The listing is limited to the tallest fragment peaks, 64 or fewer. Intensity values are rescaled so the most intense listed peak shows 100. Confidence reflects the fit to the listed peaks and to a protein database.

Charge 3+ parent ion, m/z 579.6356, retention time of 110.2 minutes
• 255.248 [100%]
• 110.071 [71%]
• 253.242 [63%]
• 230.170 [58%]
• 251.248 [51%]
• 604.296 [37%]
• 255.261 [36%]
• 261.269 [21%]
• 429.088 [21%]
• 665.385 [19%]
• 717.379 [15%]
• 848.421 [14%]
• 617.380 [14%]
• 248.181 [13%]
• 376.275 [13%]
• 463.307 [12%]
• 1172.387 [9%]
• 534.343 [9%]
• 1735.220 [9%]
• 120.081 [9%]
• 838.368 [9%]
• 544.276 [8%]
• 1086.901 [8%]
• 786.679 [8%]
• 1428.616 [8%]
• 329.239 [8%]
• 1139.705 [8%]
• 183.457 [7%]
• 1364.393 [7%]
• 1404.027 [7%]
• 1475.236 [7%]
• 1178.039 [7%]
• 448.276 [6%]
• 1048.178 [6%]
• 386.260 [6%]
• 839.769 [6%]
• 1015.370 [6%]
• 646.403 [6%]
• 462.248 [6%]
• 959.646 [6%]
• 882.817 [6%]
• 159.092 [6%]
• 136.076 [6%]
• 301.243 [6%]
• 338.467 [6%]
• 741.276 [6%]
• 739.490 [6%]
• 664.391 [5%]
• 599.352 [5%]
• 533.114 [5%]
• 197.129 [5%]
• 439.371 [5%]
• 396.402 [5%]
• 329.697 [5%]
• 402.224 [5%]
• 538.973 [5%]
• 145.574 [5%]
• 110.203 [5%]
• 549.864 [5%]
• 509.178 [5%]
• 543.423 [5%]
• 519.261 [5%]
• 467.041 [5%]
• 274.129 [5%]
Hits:
- [TMT6plex]-VC[Carbamidomethyl]DLM[Oxidation]AHMASK[TMT6plex] (60%)
- [TMT6plex]-VC[Carbamidomethyl]DLMAHM[Oxidation]ASK[TMT6plex] (25%)
- [TMT6plex]-VC[Carbamidomethyl]DLMAH[Oxidation]MASK[TMT6plex] (15%)
Protein: Glyceraldehyde-3-phosphate dehydrogenase (A0A3Q2G876); Position in protein: 322-332; Organism: Cyprinodon variegatus; Precursor neutral mass: 1735.885 Da
Marked peaks (best match):
  110.071 H immonium
  230.170 tag ion
  301.243 a1
  329.239 b1
  376.275 y1
  463.307 y2
  534.343 y3
  604.296 b3
  665.385 y4
  717.379 b4

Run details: Taxon: Cyprinodon variegatus. Cleaved with trypsin. Recorded on LTQ Orbitrap Elite.